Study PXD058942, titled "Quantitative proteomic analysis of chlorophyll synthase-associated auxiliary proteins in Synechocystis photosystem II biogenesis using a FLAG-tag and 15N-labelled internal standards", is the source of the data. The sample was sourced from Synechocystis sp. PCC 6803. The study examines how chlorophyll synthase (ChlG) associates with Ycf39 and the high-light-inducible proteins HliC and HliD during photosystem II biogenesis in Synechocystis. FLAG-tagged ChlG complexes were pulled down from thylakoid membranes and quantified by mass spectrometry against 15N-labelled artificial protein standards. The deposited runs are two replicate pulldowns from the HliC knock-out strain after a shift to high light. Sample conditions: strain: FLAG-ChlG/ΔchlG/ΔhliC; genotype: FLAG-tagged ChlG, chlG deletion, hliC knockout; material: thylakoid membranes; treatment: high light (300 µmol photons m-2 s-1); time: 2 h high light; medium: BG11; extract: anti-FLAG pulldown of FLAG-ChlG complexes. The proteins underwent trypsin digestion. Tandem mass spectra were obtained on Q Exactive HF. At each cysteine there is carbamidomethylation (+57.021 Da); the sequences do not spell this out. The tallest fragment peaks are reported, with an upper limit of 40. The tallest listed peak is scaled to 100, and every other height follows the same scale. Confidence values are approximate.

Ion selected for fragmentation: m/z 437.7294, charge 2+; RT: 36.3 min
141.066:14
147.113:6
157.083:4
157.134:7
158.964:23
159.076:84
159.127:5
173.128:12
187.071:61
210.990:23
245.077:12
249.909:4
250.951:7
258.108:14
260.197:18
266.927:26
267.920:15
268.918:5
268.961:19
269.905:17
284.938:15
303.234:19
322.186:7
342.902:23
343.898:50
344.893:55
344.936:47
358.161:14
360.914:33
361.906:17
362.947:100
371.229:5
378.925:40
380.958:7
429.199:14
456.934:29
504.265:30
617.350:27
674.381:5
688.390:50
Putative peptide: DAALDEIK
P(correct): 99%
PTMs: none
Theoretical neutral mass: 873.4444 Da
Precursor mass error: -0.1 ppm
Intensity explained: 33%
Bonds covered: 5 of 7
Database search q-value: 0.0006
Taxon: Synechocystis sp.
Residues the ladder does not order: D1-A2, D5-E6
Fragment annotation:
159.076  a2
187.071  b2
688.390  y6
504.265  y4
617.350  y5
260.197  y2
429.199  internal ALDE
258.108  b3
358.161  internal LDE
147.113  y1
371.229  y3-H2O